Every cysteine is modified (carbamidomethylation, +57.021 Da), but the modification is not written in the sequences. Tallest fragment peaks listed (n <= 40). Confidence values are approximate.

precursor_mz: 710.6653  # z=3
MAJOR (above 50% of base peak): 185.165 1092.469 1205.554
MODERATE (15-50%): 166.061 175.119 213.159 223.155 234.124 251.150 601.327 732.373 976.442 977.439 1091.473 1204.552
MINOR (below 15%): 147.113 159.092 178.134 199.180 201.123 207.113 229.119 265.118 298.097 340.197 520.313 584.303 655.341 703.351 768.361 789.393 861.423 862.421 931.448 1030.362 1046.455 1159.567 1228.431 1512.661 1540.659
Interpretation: LHCAGRPLSYWMTGCHLA
Assignment confidence: possible
Measured neutral mass: 2128.974 Da
Fragment ions:
* 159.092 = W immonium
* 223.155 = a2
* 251.150 = b2
* 340.197 = y3

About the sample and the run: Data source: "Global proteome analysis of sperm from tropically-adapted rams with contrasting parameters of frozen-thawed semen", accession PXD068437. The sample analysed here came from Ovis aries. Label-free shotgun proteomics of sperm from tropically adapted hair rams classified as high or low semen freezability based on the loss of post-thaw motility. Each ram contributed two pooled sperm samples, from odd- and even-numbered collection days, each run in technical duplicate. The aim was to find proteins linked to sperm cryotolerance. Proteins were subjected to digestion with trypsin. Data acquired on Q Exactive Plus.